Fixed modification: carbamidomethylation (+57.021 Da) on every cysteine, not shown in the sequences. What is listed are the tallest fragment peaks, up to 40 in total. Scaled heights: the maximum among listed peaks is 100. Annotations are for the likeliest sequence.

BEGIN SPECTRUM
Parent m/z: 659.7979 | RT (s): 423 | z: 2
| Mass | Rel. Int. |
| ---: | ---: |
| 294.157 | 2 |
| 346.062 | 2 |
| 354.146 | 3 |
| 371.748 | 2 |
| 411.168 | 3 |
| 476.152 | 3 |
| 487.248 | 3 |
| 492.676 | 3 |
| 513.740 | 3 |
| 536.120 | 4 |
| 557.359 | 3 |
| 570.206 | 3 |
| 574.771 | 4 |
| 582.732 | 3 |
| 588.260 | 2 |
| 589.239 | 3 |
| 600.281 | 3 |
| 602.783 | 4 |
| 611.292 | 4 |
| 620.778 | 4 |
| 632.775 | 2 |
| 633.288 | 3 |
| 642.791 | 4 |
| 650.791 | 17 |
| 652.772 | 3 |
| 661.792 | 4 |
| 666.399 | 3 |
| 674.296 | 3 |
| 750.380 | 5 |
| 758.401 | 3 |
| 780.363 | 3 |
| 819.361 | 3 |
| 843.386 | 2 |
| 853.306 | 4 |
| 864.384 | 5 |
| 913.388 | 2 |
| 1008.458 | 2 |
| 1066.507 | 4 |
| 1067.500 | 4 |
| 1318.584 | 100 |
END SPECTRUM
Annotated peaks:
1066.507	y10
354.146	b3 +DHT
570.206	b5 +TD
650.791	p-H2O^2
1318.584	p
ID: DHTTDDTTGSIR (confidence 0.90)
Modifications: none; Molecular formula: C51H83N17O24; Calculated mass: 1317.5797 Da; Error: +1.2 ppm; Bonds covered: 3 of 11; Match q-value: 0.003; Source protein: Low glucose sensor SNF3 (SNF3, P10870); Protein positions: 40-51; Observed mass: 1317.581 Da

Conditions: organism=Saccharomyces cerevisiae. The digestion used trypsin.